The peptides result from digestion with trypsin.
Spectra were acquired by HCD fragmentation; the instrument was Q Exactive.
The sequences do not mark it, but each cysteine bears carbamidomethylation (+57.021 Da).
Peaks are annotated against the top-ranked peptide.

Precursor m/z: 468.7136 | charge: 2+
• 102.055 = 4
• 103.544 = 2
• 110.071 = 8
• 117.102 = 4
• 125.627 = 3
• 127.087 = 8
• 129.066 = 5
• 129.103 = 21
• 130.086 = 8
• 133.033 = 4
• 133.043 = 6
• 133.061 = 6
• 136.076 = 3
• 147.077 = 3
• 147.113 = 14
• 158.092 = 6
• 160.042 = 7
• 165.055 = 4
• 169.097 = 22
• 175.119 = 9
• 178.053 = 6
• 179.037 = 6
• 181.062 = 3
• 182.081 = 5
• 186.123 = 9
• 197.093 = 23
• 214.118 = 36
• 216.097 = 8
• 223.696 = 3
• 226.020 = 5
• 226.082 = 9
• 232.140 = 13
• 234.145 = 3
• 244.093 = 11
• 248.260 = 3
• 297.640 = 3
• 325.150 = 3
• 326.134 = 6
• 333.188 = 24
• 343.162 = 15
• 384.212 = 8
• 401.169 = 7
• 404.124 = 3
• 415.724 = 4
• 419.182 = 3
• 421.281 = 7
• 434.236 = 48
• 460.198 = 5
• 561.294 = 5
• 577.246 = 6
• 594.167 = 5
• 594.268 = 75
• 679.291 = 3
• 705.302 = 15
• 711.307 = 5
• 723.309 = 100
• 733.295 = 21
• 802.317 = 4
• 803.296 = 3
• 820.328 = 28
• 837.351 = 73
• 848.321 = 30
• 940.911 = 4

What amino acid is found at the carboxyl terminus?
Arginine, written R.

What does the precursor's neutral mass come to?
The neutral mass is 935.413 Da, from (m/z − 1.00728) × 2.

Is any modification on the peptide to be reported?
No modification to report.

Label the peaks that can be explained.
175.119: y1+, 232.140: y2+, 333.188: y3+, 434.236: y4+, 594.268: y5+, 297.640: y5++, 723.309: y6+, 837.351: y7+, 419.182: y7++, 214.118: b2+, 343.162: b3+, 158.092: y1-NH3+, 577.246: y5-NH3+, 705.302: y6-H2O+, 820.328: y7-NH3+, 197.093: b2-NH3+, 325.150: b3-H2O+, 326.134: b3-NH3+, 186.123: a2+, 460.198: parent-NH3++, 216.097: NE-CO internal, 226.082: NE-H2O internal, 244.093: NE internal, 404.124: NEC internal, 102.055: immonium E, 133.043: immonium C(cam)

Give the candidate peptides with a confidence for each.
1. VNECTTGR (99%)